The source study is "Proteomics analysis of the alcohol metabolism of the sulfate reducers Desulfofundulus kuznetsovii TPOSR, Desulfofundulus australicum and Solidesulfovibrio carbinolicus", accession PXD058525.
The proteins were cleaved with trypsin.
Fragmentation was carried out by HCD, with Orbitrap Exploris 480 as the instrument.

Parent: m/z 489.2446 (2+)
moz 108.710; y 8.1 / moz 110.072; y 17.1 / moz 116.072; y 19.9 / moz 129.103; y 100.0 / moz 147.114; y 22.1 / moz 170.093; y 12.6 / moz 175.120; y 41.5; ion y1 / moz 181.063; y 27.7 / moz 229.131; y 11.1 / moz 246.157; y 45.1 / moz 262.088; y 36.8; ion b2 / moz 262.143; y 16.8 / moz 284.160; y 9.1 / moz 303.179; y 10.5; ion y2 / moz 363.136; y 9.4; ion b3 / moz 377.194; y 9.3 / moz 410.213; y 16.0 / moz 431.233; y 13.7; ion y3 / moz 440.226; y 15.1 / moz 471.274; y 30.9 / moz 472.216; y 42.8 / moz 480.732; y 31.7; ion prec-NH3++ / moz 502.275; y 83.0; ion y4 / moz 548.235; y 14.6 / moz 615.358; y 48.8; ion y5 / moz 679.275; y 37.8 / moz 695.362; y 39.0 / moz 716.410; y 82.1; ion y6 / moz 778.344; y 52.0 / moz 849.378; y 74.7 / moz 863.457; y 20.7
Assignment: NM(+15.99)TIAQQR - 0.90
Elemental formula: C38H68N14O14S
Calculated monoisotopic mass: 976.4760 Da
Mass error: -1.4 ppm
Intensity explained: 36%
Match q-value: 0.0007
Protein match: Inosine-5'-monophosphate dehydrogenase (guaB, A0A4P6HQZ5)